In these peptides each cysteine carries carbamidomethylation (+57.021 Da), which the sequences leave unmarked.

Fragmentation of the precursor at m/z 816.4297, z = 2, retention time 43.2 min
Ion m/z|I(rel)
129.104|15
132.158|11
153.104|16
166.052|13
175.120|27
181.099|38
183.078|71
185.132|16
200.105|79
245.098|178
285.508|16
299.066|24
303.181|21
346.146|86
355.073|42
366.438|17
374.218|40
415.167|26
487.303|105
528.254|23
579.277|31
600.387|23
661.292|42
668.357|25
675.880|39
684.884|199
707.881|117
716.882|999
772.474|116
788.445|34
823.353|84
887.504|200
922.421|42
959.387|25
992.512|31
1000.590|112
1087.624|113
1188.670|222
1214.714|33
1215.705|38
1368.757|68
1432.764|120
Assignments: 175.12 -> y1; 183.08 -> b2-NH3; 185.13 -> internal AI; 200.11 -> b2; 245.10 -> internal PM(ox); 303.18 -> y2; 346.15 -> internal PM(ox)T; 374.22 -> y3; 487.30 -> y4; 600.39 -> y5; 661.29 -> internal PM(ox)TSLD; 668.36 -> y12++; 684.88 -> y13-CH4SO++; 707.88 -> y13-H2O++; 716.88 -> y13++; 772.47 -> y7; 887.50 -> y8; 1000.59 -> y9; 1087.62 -> y10; 1188.67 -> y11; 1368.76 -> y13-CH4SO; 1432.76 -> y13
Sequence: AQPM(ox)TSLDTAILAQR (prob. 0.99)
Molecular formula: C68H118N20O24S; Error: +6.1 ppm; Matched intensity: 83%; Organism: Homo sapiens

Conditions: Sampled organism(s): Homo sapiens. Fragmentation = HCD.